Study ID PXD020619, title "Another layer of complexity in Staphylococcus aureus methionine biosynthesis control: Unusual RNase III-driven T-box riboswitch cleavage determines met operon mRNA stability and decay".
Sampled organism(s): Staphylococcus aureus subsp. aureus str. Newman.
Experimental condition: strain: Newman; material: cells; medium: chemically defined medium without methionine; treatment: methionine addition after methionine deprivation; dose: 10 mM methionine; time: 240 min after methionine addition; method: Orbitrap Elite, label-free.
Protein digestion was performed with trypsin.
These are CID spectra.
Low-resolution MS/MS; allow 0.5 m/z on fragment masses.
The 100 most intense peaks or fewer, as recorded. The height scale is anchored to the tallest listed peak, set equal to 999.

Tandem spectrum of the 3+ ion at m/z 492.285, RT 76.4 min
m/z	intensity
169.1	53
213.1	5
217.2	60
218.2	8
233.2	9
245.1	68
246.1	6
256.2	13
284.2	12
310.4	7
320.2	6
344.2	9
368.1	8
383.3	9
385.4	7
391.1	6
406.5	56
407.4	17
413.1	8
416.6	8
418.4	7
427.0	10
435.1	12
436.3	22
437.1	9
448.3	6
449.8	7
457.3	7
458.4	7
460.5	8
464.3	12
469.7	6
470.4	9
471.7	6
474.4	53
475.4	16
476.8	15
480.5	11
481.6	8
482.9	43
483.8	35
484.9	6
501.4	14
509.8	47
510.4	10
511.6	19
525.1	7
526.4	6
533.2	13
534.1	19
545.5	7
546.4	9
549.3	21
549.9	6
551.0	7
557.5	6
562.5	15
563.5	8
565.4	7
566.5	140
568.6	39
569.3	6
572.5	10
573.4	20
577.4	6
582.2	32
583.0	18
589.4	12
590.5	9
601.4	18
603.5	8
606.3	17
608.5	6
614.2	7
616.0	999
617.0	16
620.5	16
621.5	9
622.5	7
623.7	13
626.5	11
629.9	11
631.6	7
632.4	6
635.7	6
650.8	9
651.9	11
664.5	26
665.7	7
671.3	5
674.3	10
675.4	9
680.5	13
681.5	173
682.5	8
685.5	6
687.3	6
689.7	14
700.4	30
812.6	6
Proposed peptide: IMVIFGTRPEAIK, 99%
Modified residues: none; Formula: C68H115N17O17S; Matched intensity: 56%; Bond coverage: 5 of 12; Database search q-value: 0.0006; Protein match: UDP-N-acetylglucosamine 2-epimerase (non-hydrolyzing) (capP, A0A0H3KDG3); Residues: 14-26; Organism: Staphylococcus aureus
Fragment ions: 217.2 = a2, 245.1 = b2, 436.3 = y8(2+), 509.8 = y9(2+), 566.5 = y10(2+), 616.0 = y11(2+), 681.5 = y12(2+)